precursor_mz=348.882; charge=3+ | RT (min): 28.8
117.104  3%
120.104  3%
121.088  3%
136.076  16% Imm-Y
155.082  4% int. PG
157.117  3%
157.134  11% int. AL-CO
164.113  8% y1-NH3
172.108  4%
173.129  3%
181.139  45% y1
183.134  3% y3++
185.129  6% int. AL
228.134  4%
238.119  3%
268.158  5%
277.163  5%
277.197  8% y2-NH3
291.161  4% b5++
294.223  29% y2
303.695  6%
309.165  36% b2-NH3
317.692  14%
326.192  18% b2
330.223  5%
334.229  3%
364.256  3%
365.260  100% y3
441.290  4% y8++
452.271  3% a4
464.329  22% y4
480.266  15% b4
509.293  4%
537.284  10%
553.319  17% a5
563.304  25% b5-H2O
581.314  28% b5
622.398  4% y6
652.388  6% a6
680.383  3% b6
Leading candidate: YR[Label:13C(6)]PGTVALR[Label:13C(6)]
Reliability: 0.99
Runners-up: n/a
Molecular formula: C34[13C]12H77N15O12; Calculated monoisotopic mass: 1043.6279 Da; Bond coverage: 8 of 8; Measured neutral mass: 1043.624 Da

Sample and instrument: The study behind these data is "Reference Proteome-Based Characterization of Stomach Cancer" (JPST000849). Species of origin: Homo sapiens. The sample: strain: SNU-1; material: cells; health: stomach cancer; fraction: fraction 7. The protease here was trypsin. Peptides were fragmented with HCD and the spectra were recorded on Q Exactive.